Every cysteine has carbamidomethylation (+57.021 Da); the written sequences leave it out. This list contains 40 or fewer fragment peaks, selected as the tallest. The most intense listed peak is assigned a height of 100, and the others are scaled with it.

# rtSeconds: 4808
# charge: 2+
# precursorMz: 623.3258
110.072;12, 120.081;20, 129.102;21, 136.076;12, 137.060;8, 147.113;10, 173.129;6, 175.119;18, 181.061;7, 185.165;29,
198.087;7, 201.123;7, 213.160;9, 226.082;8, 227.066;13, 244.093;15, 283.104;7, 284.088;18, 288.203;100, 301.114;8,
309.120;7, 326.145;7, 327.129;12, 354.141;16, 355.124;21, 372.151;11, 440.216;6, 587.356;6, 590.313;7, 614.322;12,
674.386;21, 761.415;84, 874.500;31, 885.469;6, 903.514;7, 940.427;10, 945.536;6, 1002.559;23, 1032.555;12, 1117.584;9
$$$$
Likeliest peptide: QN(deam)GAISSLADIR (high, 99%)
Mods: deamidation on N2; Calculated monoisotopic mass: 1244.6361 Da; Precursor mass error: +0.8 ppm; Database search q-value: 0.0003; Protein: Acetate kinase (ackA, A0AAI8MPH9); Position in protein: 75-86; Observed mass: 1244.637 Da; Residues whose order the peaks leave open: L8-D10
Fragment matches:
173.13  int(IS-CO)
175.12  y1
201.12  int(IS)
226.08  b2-H2O
227.07  b2-NH3
244.09  b2
283.10  b3-H2O
284.09  b3-NH3
288.20  y2
301.11  b3
354.14  b4-H2O
355.12  b4-NH3
372.15  b4
587.36  y5
614.32  parent-H2O++
674.39  y6
761.42  y7
874.50  y8
945.54  y9
1002.56  y10
1117.58  y11

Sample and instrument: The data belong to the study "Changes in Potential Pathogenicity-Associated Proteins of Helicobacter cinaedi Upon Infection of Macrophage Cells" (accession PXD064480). The sample analysed here came from Helicobacter cinaedi CCUG 18818 = ATCC BAA-847. Sample details: strain: ATCC BAA-847. Proteolysis: trypsin. The mass spectrometer used for acquisition was Q Exactive HF.